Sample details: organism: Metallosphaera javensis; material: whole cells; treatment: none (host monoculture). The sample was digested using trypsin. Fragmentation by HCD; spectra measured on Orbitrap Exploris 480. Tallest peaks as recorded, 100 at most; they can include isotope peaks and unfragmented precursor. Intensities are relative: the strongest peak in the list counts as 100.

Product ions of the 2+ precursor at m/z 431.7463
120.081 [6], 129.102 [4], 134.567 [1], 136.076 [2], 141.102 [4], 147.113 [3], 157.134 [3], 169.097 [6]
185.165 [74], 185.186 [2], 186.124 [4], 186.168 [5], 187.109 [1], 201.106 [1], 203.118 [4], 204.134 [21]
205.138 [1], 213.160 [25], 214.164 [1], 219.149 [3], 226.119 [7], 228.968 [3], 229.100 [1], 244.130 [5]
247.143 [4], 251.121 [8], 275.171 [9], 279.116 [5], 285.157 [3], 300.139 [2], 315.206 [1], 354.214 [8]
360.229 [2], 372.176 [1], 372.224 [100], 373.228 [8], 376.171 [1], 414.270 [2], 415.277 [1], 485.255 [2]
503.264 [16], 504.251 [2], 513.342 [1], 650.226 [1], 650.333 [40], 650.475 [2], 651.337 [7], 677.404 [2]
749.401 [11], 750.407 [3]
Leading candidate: IVFMPAGK
Estimated confidence: very strong, 99%
Modifications: none
Calculated mass: 861.4782 Da
Mass error: -0.2 ppm
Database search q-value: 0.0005
Neutral mass: 861.478 Da
Labelled peaks:
| m/z | ion |
|---|---|
| 120.081 | immonium F |
| 129.102 | y1-H2O |
| 141.102 | internal-PA-CO |
| 147.113 | y1 |
| 169.097 | internal-PA |
| 185.165 | a2 |
| 186.124 | y2-H2O |
| 186.168 | a2 13C |
| 187.109 | y2-NH3 |
| 201.106 | internal-MP-CO |
| 204.134 | y2 |
| 205.138 | y2 13C |
| 213.160 | b2 |
| 214.164 | b2 13C |
| 219.149 | internal-VF-CO |
| 226.119 | internal-PAG |
| 229.100 | internal-MP |
| 247.143 | internal-VF |
| 251.121 | internal-FM-CO |
| 275.171 | y3 |
| 279.116 | internal-FM |
| 300.139 | internal-MPA |
| 354.214 | y4-H2O |
| 360.229 | b3 |
| 372.224 | y4 |
| 373.228 | y4 13C |
| 376.171 | internal-FMP |
| 503.264 | y5 |
| 650.333 | y6 |
| 651.337 | y6 13C |
| 749.401 | y7 |
| 750.407 | y7 13C |